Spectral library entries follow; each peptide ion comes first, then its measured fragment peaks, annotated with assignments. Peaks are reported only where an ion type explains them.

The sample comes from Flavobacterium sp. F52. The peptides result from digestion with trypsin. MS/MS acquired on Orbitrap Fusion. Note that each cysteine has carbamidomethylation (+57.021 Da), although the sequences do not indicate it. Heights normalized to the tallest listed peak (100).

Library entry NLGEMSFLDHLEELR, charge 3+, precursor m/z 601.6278
288.205(3%) = y2
398.719(3%) = y6(2+)
417.247(5%) = y3
456.232(3%) = y7(2+)
512.774(6%) = y8(2+)
546.287(12%) = y4
586.306(14%) = y9(2+)
595.956(9%) = p-NH3(3+)
620.819(4%) = y10-H2O(2+)
629.825(15%) = y10(2+)
630.326(16%) = y10(2+) isotope
659.365(9%) = y5
695.344(18%) = y11(2+)
695.844(19%) = y11(2+) isotope
750.861(2%) = y12-H2O(2+)
759.869(11%) = y12(2+)
779.367(8%) = y13-H2O(2+)
788.372(87%) = y13(2+)
788.876(100%) = y13(2+) isotope
796.432(16%) = y6
844.922(3%) = y14(2+)
911.455(15%) = y7
990.427(2%) = b9-NH3
1024.535(7%) = y8
Reliability: 99%

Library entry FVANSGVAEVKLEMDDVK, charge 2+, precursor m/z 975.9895
361.206(25%) = y3
476.236(23%) = y4
501.253(26%) = b5-H2O
559.250(24%) = b6-NH3
607.272(52%) = y5
647.349(25%) = a7
675.348(13%) = b7
716.875(16%) = y13(2+)
736.316(14%) = y6
760.385(36%) = y14(2+)
817.411(29%) = y15(2+)
843.920(27%) = y16-H2O(2+)
849.402(16%) = y7
852.923(100%) = y16(2+)
875.422(22%) = b9
893.450(14%) = y17-H2O(2+)
894.440(13%) = b17-NH3(2+)
966.978(21%) = p-H2O(2+)
967.482(76%) = p-NH3(2+)
1276.640(12%) = y11
Reliability: 99%

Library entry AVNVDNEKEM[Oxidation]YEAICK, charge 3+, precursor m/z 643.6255
285.157(9%) = b3
307.147(4%) = y2
530.226(3%) = y8(2+)
565.248(4%) = b10-NH3(2+)
586.925(14%) = y14(3+)
594.273(4%) = y9(2+)
619.950(4%) = y15(3+)
637.953(12%) = p-NH3(3+)
638.289(25%) = p-NH3(3+) isotope
650.282(3%) = y10-NH3(2+)
658.791(7%) = y10(2+)
707.300(3%) = y11-NH3(2+)
715.814(13%) = y11(2+)
716.314(15%) = y11(2+) isotope
741.328(5%) = y12-CH4SO(2+)
764.812(3%) = y12-NH3(2+)
765.319(5%) = y12-NH3(2+) isotope
773.325(71%) = y12(2+)
790.865(4%) = y13-CH4SO(2+)
814.361(3%) = y13-NH3(2+)
822.862(26%) = y13(2+)
847.889(8%) = y14-CH4SO(2+)
870.884(4%) = y14-H2O(2+)
871.367(10%) = y14-NH3(2+)
879.882(100%) = y14(2+)
1059.453(3%) = y8
Reliability: 99%